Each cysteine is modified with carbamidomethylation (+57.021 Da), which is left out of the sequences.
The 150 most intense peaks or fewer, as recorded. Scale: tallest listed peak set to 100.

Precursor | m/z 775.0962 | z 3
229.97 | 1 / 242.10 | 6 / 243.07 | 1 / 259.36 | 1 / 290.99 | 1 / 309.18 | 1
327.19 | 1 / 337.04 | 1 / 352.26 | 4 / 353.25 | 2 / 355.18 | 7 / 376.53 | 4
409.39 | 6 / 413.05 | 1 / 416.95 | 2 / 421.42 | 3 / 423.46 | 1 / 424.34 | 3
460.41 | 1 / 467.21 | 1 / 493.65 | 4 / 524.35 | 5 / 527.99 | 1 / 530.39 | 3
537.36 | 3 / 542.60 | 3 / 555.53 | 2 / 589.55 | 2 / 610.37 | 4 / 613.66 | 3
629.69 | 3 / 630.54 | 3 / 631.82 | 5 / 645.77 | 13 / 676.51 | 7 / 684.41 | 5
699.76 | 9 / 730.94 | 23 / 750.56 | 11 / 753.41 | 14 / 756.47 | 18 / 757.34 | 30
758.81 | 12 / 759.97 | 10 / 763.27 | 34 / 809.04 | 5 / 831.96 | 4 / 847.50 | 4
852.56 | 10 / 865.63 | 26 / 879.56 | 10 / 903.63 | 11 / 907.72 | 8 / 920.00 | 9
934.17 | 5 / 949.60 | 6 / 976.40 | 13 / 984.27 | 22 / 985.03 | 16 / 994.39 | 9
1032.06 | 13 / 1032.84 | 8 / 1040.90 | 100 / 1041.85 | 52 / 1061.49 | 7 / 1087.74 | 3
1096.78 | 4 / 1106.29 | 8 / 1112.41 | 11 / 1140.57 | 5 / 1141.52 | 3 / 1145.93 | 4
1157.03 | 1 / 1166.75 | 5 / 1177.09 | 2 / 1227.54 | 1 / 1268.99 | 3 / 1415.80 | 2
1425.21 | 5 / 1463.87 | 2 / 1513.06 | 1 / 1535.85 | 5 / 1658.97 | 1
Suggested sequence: not identified

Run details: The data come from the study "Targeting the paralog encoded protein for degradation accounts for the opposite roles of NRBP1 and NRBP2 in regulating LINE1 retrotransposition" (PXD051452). Sample origin: Homo sapiens. Experimental condition: strain: MCF-7; material: cells; extract: immunoprecipitate, in-gel trypsin digest. The digesting enzyme was trypsin. Expect fragment mass errors of up to 0.5 m/z.